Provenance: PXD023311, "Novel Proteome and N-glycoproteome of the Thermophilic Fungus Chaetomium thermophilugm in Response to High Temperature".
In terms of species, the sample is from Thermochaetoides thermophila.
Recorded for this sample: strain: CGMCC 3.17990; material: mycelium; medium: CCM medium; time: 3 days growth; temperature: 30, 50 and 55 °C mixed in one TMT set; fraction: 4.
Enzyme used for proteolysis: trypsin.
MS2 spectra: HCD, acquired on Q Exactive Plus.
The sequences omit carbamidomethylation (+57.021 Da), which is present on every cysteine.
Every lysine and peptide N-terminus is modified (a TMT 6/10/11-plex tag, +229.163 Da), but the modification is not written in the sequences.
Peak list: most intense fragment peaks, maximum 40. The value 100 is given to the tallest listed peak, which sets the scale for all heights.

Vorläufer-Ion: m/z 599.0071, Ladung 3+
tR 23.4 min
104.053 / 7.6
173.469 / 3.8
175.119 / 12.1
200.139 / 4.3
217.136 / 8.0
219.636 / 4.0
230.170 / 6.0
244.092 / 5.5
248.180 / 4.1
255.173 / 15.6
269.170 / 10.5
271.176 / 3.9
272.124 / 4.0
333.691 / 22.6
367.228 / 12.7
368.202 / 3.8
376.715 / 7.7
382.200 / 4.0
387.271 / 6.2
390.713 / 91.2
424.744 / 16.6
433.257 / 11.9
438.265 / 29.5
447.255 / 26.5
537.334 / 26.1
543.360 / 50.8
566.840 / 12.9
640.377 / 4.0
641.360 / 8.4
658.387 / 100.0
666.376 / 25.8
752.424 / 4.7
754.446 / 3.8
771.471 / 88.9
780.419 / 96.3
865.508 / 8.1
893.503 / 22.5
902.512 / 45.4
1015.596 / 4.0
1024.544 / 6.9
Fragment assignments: y6 at 658.387, b5 at 780.419, b5 2+ at 390.713, y7 at 771.471, y5 at 543.360, y8 at 902.512, b2 at 438.265, b6 2+ at 447.255, b3 at 537.334, b4 at 666.376, b4 2+ at 333.691, b6 at 893.503, b1 at 367.228, y1 at 175.119, b3 2+ at 269.170, y6-NH3 at 641.360, a6 at 865.508, immonium M at 104.053, b7 at 1024.544, y3 at 387.271, tag ion at 230.170, int. EN at 244.092, a5 at 752.424, b5-NH3 2+ at 382.200, b2 2+ at 219.636, int. N[+0.9840]GV at 272.124, y9 at 1015.596, y2-NH3 at 271.176, y7-NH3 at 754.446
Assignment: HAVENIMLN[+0.9840]GVVIR (0.99)
Chemical formula: C76[13C]4H136N21[15N]O22S
Intensity explained: 89%
Cleavages seen: 11 of 13
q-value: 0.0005
Source protein: Ketoreductase domain-containing protein (CTHT_0073890, G0SHZ1)
Location: 237-250
Residues the ladder does not order: G10-V11, V12-I13